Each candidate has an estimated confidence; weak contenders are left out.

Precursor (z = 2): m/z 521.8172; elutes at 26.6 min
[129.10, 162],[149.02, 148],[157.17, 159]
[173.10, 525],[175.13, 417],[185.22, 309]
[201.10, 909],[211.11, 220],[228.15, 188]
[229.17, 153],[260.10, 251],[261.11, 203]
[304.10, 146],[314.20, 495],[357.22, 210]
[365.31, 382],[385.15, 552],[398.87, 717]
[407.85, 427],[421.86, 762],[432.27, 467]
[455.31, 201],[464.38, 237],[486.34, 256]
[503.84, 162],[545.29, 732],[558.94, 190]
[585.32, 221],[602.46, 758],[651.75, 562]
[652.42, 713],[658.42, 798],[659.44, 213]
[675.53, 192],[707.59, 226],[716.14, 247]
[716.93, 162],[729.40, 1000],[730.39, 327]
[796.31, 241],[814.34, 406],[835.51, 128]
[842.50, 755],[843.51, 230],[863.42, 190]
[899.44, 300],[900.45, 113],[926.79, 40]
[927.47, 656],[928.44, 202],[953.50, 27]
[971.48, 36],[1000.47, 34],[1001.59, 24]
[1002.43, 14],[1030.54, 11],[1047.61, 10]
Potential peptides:
1. AELALLKER: almost certain, 99%
Modified residues: none | Elemental formula: C46H83N13O14 | Error: +1.5 ppm | Cleavages seen: 8 of 8 | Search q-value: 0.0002 | Precursor neutral mass: 1041.620 Da
Peak assignments: y1 at 175.13, y2 at 304.10, y3 at 432.27, y4 at 545.29, y5 at 658.42, y6 at 729.40, y6²⁺ at 365.31, y7 at 842.50, y7²⁺ at 421.86, y8 at 971.48, y8²⁺ at 486.34, b2 at 201.10, b3 at 314.20, b4 at 385.15, y1-H2O at 157.17, y8-H2O at 953.50, a2 at 173.10, a4 at 357.22, y5 isotope at 659.44, y6 isotope at 730.39, y7 isotope at 843.51

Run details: The protein sample was treated with trypsin for digestion. Mass spectrometer Orbitrap Fusion, fragmentation HCD. Fragment masses are of low resolution, good to about 0.5 m/z.